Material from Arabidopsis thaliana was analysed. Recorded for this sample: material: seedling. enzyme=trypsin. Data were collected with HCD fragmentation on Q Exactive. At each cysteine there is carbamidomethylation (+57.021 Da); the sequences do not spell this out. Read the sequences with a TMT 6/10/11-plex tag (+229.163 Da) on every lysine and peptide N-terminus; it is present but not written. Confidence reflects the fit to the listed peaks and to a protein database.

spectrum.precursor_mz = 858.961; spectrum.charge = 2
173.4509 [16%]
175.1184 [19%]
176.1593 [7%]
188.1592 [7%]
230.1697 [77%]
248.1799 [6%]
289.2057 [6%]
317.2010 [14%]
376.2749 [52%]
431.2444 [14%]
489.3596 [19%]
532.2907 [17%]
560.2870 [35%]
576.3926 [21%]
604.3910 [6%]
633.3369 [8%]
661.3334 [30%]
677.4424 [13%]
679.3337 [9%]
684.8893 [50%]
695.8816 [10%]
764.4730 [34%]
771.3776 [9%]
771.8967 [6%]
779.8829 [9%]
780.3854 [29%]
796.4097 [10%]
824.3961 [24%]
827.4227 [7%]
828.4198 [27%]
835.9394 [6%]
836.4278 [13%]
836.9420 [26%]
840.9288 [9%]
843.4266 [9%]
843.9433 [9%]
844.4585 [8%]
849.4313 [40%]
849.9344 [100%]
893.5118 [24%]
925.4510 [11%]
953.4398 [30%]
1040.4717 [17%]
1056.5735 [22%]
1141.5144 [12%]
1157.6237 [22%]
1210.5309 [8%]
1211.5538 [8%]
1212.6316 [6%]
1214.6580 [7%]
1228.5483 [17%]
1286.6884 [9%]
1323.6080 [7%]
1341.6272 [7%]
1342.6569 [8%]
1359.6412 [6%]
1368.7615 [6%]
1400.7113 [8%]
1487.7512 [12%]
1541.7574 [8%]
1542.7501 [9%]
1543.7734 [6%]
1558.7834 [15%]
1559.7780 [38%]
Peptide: SNETYESTSLK
Estimated probability: 0.90
Modified residues: only the fixed ones
Calculated monoisotopic mass: 1715.8983 Da
Matched intensity: 48%
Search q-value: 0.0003
Order not fixed by the main ion series: none
Explained peaks:
376.2749 y1
489.3596 y2
576.3926 y3
677.4424 y4
764.4730 y5
893.5118 y6
1056.5735 y7
1157.6237 y8
1400.7113 y10
317.2010 b1
431.2444 b2
560.2870 b3
661.3334 b4
824.3961 b5
953.4398 b6
1040.4717 b7
1141.5144 b8
1228.5483 b9
1341.6272 b10
1210.5309 b9-H2O
289.2057 a1
532.2907 a3
633.3369 a4
925.4510 a6
230.1697 whole tag